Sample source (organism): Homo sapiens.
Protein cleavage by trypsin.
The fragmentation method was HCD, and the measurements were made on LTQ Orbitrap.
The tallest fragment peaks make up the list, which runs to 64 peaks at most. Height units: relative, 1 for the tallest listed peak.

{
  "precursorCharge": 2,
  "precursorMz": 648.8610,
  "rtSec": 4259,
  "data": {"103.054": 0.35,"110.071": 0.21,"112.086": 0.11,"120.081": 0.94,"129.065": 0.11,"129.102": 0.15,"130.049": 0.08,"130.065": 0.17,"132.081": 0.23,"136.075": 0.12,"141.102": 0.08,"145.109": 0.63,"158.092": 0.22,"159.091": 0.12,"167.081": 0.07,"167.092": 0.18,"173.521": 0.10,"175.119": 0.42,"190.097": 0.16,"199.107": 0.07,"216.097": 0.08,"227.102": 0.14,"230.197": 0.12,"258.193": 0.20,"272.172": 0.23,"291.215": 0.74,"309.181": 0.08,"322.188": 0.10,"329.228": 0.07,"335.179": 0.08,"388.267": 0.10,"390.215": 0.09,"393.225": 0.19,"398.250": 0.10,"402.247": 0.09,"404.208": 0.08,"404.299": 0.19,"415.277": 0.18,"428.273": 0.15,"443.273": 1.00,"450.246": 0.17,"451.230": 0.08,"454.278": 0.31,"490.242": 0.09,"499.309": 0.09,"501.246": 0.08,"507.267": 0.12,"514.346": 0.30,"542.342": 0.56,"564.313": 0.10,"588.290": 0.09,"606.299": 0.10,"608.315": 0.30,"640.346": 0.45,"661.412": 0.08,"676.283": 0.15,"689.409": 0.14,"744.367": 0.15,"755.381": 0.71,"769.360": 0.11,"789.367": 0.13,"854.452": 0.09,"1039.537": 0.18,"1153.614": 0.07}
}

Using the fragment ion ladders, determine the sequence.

The precursor m/z of 648.8610 at charge 2+ translates to a neutral mass of 1295.707 Da.

y series read C-terminus first; origin at water plus a proton (19.018):
y1 175.119: +156.101 = R
y2 322.188: +147.069 = F
y3 393.225: +71.037 = A
y4 507.267: +114.042 = N
y5 608.315: +101.048 = T
y6 755.381: +147.066 = F
y7 854.452: +99.071 = V
y9 1039.537: +185.085 = possibly A + N, or G + Q
End of the y ladder to MH+: 257.18 = L/I with the terminal +144.10

Here is the b series, read from the N-terminus and starting from a proton (1.007):
b1 258.193: +257.186 = L/I with the terminal +144.10
b2 329.228: +71.035 = A
b3 443.273: +114.045 = N
b4 542.342: +99.069 = V
b5 689.409: +147.067 = F

The match is [iTRAQ4plex]-IANVFTNAFR (calculated mass 1295.711 Da). The masses do not tell L from I, so that choice is not read from the ladders.

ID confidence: near certain, 99%
Fragment assignments: imm. R-17 112.086, imm. F 120.081, intact tag 145.109, y(1)-17 158.092, y(1) 175.119, internal TN 216.097, a(1) 230.197, b(1) 258.193, y(2) 322.188, b(2) 329.228, y(3) 393.225, a(3) 415.277, b(3) 443.273, y(4)-17 490.242, y(4) 507.267, a(4) 514.346, b(4) 542.342, y(5) 608.315, p-17(2+) 640.346, a(5) 661.412, b(5) 689.409, y(6) 755.381, y(7) 854.452, y(9) 1039.537